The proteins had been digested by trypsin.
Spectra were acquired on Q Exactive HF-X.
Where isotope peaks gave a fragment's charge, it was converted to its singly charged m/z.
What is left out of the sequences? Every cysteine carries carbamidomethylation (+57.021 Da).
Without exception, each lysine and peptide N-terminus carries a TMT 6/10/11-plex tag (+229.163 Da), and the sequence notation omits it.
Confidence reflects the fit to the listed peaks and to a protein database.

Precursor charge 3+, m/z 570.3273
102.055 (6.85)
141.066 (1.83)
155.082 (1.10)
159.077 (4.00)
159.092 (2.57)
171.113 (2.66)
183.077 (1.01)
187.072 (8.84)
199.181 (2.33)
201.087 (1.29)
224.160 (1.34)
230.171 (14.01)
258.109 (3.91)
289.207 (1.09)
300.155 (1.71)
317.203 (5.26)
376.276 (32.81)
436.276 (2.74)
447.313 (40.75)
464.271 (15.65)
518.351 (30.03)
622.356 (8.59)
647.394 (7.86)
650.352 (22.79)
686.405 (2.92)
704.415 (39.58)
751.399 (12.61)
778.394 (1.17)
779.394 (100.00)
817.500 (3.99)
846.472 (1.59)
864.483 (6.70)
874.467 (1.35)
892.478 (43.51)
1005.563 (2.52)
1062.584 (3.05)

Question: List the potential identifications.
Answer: SFWELIGEAAK [confident]

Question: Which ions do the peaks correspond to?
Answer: {"779.39": "b4", "892.48": "b5", "447.31": "y2", "704.42": "y5", "376.28": "y1", "518.35": "y3", "650.35": "b3", "464.27": "b2", "230.17": "intact tag", "751.40": "a4", "187.07": "int(GE)", "622.36": "a3", "647.39": "y4", "102.06": "immonium E", "864.48": "a5", "317.20": "b1", "159.08": "int(GE-CO)", "817.50": "y6", "258.11": "int(GEA)", "1062.58": "b7", "686.41": "y5-H2O", "436.28": "a2", "171.11": "int(IG)", "159.09": "immonium W", "1005.56": "b6", "300.16": "int(IGE)", "874.47": "b5-H2O", "224.16": "y2++", "201.09": "int(EA)", "289.21": "a1", "183.08": "int(EA-H2O)"}

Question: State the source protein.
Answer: Protein S100-A14 (S100A14, Q9HCY8), residues 83 to 93.

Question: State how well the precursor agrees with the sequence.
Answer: The calculated m/z equals 570.3273; accordingly, the error equals 0.0 ppm.

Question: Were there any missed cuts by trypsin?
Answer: It has none.

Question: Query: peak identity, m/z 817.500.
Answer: The peak at m/z 817.500 is y6: the last 6 residues (IGEAAK), charge 1+.